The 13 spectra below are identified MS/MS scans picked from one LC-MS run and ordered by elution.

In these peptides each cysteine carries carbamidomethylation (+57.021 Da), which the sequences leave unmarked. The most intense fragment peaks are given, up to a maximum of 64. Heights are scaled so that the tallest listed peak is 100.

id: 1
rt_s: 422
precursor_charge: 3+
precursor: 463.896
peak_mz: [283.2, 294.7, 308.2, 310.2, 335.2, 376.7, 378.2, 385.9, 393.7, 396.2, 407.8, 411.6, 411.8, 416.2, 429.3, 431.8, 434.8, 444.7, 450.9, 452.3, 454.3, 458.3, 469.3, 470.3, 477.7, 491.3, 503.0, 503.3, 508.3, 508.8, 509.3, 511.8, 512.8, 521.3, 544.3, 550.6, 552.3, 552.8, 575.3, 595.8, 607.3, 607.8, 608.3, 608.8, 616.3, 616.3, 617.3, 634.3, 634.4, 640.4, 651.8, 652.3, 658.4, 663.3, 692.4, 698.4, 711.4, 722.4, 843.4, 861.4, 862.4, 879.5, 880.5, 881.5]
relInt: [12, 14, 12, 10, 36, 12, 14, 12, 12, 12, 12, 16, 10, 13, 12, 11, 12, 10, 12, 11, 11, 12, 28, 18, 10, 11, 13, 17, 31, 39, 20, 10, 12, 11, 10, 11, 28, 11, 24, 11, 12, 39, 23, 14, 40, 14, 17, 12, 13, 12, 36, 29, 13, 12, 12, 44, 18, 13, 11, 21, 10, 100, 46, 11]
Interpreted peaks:
283.2,y2
508.8,y9²⁺
552.3,y10²⁺
608.3,b6
616.3,y11²⁺
640.4,y5
651.8,y12²⁺
711.4,y6
879.5,y8
880.5,y8 M+1
Likeliest peptide: SAQSHPAAKTQTY
Reliability: 99%
From protein: Sorbin and SH3 domain-containing protein 2 (SORBS2, O94875); Species: Homo sapiens; Measured neutral mass: 1388.666 Da

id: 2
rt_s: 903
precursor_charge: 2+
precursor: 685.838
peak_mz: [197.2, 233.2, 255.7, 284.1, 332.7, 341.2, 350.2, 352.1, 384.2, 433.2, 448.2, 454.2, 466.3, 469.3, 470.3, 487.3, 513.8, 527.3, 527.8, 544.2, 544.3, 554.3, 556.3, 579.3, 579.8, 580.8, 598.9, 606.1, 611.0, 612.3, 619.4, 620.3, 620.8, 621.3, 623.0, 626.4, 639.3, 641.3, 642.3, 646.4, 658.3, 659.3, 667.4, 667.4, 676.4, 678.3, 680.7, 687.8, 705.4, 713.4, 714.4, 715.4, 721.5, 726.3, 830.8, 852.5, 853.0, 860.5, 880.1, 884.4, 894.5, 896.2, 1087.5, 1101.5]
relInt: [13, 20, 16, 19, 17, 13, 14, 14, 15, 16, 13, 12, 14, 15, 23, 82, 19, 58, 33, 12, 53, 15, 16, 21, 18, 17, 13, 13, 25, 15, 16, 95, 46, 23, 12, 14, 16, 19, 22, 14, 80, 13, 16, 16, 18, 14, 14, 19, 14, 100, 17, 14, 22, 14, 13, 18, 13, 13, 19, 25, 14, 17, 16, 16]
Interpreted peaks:
433.2,y4
469.3,b4-H2O
470.3,b4-NH3
487.3,b4
527.3,b9²⁺
544.3,y5-NH3
620.3,b11²⁺
641.3,y6-NH3
658.3,y6
659.3,y6 M+1
713.4,b6
714.4,b6 M+1
884.4,y8
Likeliest peptide: RKAMPEPQDGEL
Reliability: 90%
From protein: Synaptic vesicle membrane protein VAT-1 homolog-like (VAT1L, Q9HCJ6); Species: Homo sapiens; Measured neutral mass: 1369.661 Da

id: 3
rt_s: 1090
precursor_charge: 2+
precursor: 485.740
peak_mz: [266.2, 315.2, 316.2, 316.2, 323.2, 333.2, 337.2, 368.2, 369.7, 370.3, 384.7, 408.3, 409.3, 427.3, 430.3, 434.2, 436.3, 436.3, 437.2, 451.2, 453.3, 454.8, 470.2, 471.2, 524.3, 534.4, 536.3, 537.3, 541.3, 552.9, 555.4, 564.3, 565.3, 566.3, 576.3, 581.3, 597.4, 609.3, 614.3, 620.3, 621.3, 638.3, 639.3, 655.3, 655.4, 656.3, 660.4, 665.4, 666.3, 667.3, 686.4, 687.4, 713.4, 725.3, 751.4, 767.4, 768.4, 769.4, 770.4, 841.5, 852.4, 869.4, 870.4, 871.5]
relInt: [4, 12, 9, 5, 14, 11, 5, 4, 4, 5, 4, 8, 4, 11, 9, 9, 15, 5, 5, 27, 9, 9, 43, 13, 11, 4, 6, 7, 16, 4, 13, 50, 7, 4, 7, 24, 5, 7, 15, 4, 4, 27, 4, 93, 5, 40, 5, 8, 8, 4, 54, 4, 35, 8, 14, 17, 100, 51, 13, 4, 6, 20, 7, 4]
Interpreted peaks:
315.2,y2-H2O
333.2,y2
384.7,y6²⁺
430.3,b4
453.3,y3-NH3
470.2,y3
471.2,y3 M+1
524.3,y4-NH3
541.3,y4
620.3,b6-H2O
621.3,b6-NH3
638.3,b6 or y5-NH3
655.3,y5
751.4,y6-NH3
768.4,y6
769.4,y6 M+1
852.4,y7-NH3
869.4,y7
870.4,y7 M+1
Likeliest peptide: TTINAHQW
Reliability: 99%
From protein: COP9 signalosome complex subunit 8 (COPS8, Q99627); Species: Homo sapiens; Measured neutral mass: 969.465 Da

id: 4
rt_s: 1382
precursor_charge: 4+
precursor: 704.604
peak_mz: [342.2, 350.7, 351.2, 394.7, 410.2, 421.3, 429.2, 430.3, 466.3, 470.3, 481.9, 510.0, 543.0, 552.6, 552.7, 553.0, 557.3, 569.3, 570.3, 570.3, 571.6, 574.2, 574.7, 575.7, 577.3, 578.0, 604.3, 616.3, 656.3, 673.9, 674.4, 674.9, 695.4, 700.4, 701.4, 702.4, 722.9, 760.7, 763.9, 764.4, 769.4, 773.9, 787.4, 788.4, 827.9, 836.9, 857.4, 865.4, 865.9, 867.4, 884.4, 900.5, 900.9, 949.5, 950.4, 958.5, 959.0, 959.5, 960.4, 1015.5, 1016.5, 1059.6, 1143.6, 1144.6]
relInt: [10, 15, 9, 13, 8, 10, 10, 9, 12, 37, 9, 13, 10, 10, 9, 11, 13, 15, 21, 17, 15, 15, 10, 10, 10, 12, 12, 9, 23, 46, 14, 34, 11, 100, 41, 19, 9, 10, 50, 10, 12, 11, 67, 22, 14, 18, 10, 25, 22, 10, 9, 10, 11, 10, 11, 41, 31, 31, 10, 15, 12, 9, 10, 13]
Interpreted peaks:
616.3,b11²⁺
673.9,b12²⁺
700.4,y6
701.4,y6 M+1
763.9,b14-H2O²⁺
769.4,y7-H2O
787.4,y7
788.4,y7 M+1
827.9,b15-H2O²⁺
836.9,b15²⁺
857.4,y16²⁺
865.4,b16²⁺
900.5,y8
900.9,b17²⁺
959.0,b18²⁺
1015.5,y9
1016.5,y9 M+1
1143.6,y11
Likeliest peptide: VKLKETCVSGEDPTQGADLSPDEKVL
Reliability: 90%
From protein: A-kinase anchor protein 12 (AKAP12, Q02952); Species: Homo sapiens; Measured neutral mass: 2814.387 Da

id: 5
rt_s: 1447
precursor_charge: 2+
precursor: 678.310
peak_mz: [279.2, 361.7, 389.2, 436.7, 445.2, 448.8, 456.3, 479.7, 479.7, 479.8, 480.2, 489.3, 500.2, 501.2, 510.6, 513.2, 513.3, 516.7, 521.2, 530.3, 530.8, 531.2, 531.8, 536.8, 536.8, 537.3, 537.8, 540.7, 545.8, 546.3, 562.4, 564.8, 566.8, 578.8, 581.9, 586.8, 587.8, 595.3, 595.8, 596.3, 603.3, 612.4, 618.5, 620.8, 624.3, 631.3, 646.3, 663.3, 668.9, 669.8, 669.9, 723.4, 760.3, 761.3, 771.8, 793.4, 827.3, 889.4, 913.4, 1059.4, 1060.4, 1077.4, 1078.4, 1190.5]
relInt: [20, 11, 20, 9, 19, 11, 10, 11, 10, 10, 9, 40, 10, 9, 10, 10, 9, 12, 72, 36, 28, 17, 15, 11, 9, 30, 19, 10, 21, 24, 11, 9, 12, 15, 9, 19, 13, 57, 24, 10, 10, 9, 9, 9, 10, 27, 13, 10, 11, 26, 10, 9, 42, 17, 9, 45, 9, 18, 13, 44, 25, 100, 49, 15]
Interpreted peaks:
279.2,y2
389.2,b3
596.3,y5
603.3,a6
631.3,b6
760.3,b7
761.3,b7 M+1
889.4,b8
1059.4,b10-H2O
1077.4,b10
1078.4,b10 M+1
1190.5,b11
Likeliest peptide: KMEGNAEESTLF
Reliability: 99%
From protein: Clathrin heavy chain 1 (CLTC, Q00610); Species: Homo sapiens; Measured neutral mass: 1354.605 Da

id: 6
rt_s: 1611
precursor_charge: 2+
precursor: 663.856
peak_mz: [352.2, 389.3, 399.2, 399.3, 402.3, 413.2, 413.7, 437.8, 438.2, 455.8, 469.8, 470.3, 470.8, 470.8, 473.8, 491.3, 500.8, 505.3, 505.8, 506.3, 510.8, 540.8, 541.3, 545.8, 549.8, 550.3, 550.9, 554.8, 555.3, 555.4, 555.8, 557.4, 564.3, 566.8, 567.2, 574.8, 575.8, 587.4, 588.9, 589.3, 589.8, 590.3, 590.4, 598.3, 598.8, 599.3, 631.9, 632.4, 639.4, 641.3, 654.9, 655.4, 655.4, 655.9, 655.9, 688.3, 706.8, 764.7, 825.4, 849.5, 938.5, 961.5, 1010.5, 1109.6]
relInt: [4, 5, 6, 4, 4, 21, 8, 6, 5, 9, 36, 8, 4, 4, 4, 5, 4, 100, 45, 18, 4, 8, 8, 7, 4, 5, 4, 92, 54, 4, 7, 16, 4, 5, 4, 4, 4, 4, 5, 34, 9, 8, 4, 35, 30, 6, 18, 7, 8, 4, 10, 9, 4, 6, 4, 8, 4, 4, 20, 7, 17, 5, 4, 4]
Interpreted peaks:
389.3,y4
413.2,b7²⁺
469.8,b8²⁺
505.3,b9²⁺
554.8,b10²⁺
557.4,b5-H2O
598.3,b11²⁺
639.4,y6
654.9,p-H2O²⁺
688.3,b6
825.4,b7
849.5,y8
938.5,b8
Likeliest peptide: M(+15.99)SDKPLHLAVSL
Reliability: 99%
From protein: S-arrestin (SAG, P10523); Species: Homo sapiens; Measured neutral mass: 1325.697 Da

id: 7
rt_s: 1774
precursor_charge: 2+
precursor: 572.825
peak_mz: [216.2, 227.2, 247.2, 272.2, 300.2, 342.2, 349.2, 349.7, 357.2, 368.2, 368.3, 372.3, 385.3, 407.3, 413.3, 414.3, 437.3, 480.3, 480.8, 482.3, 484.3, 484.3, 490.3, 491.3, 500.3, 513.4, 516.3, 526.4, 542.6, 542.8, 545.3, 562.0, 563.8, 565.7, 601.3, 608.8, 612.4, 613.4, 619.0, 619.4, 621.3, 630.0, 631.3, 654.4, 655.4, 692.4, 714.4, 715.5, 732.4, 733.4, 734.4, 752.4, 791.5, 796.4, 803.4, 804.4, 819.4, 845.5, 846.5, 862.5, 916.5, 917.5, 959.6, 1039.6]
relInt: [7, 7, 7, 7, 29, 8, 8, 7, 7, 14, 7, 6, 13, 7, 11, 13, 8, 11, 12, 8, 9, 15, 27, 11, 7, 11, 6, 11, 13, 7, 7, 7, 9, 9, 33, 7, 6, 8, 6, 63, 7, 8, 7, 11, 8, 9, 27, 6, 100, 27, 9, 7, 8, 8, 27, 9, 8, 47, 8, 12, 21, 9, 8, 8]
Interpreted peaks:
216.2,y2-NH3
272.2,a3
300.2,b3
385.3,a4
413.3,b4
490.3,y4
491.3,y4 M+1
526.4,b5
563.8,p-H2O²⁺
601.3,y5-H2O
619.4,y5
714.4,y6-H2O
732.4,y6
733.4,y6 M+1
845.5,y7
846.5,y7 M+1
Likeliest peptide: ADLLLEKETL
Reliability: 90%
From protein: Cell division cycle 5-like protein (CDC5L, Q99459); Species: Homo sapiens; Measured neutral mass: 1143.635 Da

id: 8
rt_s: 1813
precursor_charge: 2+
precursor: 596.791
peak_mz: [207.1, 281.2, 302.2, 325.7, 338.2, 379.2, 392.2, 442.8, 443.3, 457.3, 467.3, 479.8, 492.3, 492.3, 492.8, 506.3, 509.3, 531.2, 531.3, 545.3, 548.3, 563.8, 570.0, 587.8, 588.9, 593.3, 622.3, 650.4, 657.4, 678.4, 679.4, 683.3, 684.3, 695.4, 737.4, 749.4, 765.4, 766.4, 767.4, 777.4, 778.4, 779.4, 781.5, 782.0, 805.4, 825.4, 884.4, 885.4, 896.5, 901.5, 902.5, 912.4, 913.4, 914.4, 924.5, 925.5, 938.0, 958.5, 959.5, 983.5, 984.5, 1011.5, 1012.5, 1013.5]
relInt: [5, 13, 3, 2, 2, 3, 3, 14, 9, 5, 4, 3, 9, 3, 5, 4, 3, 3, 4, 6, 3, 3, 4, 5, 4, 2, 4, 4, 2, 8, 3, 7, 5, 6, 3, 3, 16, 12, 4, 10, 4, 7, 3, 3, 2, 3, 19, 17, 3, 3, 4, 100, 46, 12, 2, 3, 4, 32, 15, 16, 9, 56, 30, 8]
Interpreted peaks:
207.1,a2
281.2,y2
467.3,y4-H2O
479.8,y8²⁺
545.3,b5
587.8,p-H2O²⁺
737.4,a7
765.4,b7
884.4,y7-NH3 or a8
901.5,y7
912.4,b8
913.4,b8 M+1
958.5,y8
959.5,y8 M+1
983.5,a9
1011.5,b9
1012.5,b9 M+1
Likeliest peptide: SFGPRYGFVY
Reliability: 99%
From protein: Phosducin (PDC, P20941); Species: Homo sapiens; Measured neutral mass: 1191.567 Da

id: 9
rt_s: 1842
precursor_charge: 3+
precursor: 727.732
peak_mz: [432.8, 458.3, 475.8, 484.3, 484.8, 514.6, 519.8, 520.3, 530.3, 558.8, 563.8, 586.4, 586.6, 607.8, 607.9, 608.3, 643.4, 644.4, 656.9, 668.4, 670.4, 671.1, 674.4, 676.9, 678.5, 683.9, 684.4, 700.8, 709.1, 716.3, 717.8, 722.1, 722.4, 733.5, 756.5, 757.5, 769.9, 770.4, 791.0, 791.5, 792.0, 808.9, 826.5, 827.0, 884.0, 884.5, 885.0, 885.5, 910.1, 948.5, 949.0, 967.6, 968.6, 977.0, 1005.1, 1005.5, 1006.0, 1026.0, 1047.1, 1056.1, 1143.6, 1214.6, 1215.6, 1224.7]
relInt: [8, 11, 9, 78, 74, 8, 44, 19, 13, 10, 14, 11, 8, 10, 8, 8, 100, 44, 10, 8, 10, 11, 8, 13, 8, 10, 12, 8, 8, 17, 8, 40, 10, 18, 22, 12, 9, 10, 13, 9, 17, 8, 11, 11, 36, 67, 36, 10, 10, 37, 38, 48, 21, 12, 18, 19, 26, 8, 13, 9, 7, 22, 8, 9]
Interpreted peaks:
458.3,y4
484.3,y9²⁺
519.8,y10²⁺
530.3,b5
586.4,y5
607.8,b12²⁺
643.4,y6
644.4,y6 M+1
676.9,y13²⁺
716.3,b7
722.1,p-H2O³⁺
733.5,y14²⁺
756.5,y7
757.5,y7 M+1
769.9,b15²⁺
791.0,y15²⁺
826.5,y16²⁺
884.0,y17²⁺
949.0,y18²⁺
967.6,y9
968.6,y9 M+1
1005.5,y19²⁺
1026.0,b20²⁺
1056.1,y20²⁺
1143.6,b11
1214.6,b12
1215.6,b12 M+1
1224.7,y12
Likeliest peptide: ATLEDADIKSVAPNLGQARVL
Reliability: 99%
From protein: Isoform 2 of C-terminal-binding protein 2 (CTBP2, P56545-2); Species: Homo sapiens; Measured neutral mass: 2180.174 Da

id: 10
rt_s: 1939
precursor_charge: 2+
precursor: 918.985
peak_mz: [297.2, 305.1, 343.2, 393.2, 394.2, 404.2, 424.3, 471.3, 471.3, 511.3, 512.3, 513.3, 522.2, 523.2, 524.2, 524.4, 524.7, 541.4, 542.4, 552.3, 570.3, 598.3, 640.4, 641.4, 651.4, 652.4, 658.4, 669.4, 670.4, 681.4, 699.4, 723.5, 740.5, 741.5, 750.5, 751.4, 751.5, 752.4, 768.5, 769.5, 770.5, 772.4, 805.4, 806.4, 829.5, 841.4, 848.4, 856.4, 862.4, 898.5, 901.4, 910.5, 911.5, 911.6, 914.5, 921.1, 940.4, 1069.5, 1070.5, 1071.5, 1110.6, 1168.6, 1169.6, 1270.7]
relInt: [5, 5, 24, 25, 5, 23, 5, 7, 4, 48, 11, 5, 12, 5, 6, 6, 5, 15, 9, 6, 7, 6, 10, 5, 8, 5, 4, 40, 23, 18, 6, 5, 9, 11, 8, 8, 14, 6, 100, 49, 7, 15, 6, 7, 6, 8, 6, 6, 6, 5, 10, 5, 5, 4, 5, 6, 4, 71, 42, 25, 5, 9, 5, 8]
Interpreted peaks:
424.3,b4-H2O
511.3,y5
512.3,y5 M+1
552.3,b5-H2O
570.3,b5
598.3,y6
651.4,b6-H2O
669.4,b6
740.5,a7
750.5,b7-H2O
751.5,b7-NH3
752.4,b7-NH3 M+1
768.5,b7
769.5,b7 M+1
772.4,y8
848.4,b8-NH3
901.4,y9
1069.5,y11
1070.5,y11 M+1
1168.6,y12
1169.6,y12 M+1
Likeliest peptide: VQTLQVVPAESSSPQGPL
Reliability: 90%
From protein: Arrestin-C (ARR3, P36575); Species: Homo sapiens; Measured neutral mass: 1835.955 Da

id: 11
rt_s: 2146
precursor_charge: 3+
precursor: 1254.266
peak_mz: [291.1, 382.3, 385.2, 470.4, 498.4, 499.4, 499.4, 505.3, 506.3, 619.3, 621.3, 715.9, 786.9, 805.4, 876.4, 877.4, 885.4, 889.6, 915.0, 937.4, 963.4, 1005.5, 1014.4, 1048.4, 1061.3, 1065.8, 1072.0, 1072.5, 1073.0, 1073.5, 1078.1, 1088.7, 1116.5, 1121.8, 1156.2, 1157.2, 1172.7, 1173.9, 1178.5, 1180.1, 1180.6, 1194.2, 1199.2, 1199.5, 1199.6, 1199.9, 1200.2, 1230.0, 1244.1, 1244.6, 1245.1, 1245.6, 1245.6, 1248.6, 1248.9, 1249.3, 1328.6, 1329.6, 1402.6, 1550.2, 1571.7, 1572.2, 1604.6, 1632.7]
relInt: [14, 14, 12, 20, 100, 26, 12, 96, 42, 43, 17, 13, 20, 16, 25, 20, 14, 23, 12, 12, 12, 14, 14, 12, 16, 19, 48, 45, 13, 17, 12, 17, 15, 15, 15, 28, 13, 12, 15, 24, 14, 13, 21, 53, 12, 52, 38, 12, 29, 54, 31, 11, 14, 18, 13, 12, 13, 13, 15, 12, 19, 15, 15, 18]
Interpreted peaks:
385.2,b4
470.4,a5
498.4,b5
499.4,b5 M+1
505.3,y4
506.3,y4 M+1
619.3,y5
805.4,y7
876.4,y8
915.0,b18²⁺
1005.5,y9
1072.0,b21²⁺
1180.1,b23²⁺
1244.6,b24²⁺
1248.6,p-H2O³⁺
1328.6,b13 or b26²⁺
1402.6,y13
1572.2,b31²⁺
1632.7,y31²⁺
Likeliest peptide: LLTGIPGSPEPEHGSVQESQVSEQPATEAGENPLEF
Reliability: 90%
From protein: Isoform 3 of UV excision repair protein RAD23 homolog A (RAD23A, P54725-3); Species: Homo sapiens; Measured neutral mass: 3759.776 Da

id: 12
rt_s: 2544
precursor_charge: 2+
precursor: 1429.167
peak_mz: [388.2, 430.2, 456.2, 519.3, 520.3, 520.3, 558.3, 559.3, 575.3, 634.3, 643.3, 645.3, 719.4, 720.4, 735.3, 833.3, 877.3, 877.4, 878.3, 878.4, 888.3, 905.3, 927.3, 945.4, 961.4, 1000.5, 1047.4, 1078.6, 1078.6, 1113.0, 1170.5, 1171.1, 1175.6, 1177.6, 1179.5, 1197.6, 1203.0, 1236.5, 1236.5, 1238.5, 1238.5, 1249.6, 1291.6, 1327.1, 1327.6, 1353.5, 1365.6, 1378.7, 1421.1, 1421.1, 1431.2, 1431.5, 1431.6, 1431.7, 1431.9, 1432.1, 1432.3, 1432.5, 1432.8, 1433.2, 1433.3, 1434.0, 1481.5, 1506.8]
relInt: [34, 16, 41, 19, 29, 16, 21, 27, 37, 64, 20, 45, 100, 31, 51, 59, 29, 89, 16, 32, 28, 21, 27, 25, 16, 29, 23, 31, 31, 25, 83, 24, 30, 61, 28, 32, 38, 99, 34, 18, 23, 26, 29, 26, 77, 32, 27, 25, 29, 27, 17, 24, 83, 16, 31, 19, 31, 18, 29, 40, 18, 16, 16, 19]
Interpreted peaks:
519.3,y4
634.3,y5
719.4,b6
720.4,b6 M+1
877.4,y7
878.3,y7 M+1
1078.6,b9
1177.6,b10
1236.5,y10
1291.6,b22²⁺
1327.1,b23²⁺
1365.6,y23²⁺
1506.8,b13
Likeliest peptide: KSFIKDYPVVSIEDPFDQDDWGAW
Reliability: 90%
From protein: Alpha-enolase (ENO1, P06733); Species: Homo sapiens; Measured neutral mass: 2856.319 Da

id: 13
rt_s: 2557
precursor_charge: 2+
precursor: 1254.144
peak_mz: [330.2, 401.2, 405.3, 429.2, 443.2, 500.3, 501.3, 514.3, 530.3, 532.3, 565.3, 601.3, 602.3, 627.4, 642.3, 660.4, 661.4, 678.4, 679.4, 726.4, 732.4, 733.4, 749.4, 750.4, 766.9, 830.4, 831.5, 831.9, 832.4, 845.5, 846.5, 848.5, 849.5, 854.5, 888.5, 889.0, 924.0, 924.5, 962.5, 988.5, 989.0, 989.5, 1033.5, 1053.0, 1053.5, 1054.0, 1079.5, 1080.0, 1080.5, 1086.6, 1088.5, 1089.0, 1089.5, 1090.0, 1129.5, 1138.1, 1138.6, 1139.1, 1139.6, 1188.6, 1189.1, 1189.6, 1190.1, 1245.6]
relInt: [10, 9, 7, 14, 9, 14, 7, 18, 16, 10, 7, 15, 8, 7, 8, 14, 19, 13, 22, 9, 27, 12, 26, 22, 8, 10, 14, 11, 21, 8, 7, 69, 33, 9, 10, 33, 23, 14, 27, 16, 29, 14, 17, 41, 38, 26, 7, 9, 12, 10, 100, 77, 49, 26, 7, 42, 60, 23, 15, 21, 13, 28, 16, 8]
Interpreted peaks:
514.3,y5-H2O
532.3,y5
565.3,b6
660.4,b7-H2O
661.4,y6
678.4,b7
732.4,y7
733.4,y7 M+1
749.4,b8
830.4,b9-H2O
845.5,y8
848.5,b9
849.5,b9 M+1
962.5,b10
1033.5,b11
1086.6,y10
Likeliest peptide: FVSSGSIAVNADSSVQLLAEEAVTL
Reliability: 90%
From protein: ATP synthase F(1) complex subunit delta, mitochondrial (ATP5F1D, P30049); Species: Homo sapiens; Measured neutral mass: 2506.273 Da

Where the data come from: Biological source: Homo sapiens. Experimental condition: material: neural retina; clinical group: healthy (no visual impairment). Proteolysis was carried out with chymotrypsin. These spectra were measured on timsTOF Pro 2. Fragment m/z values are accurate only to about 0.5.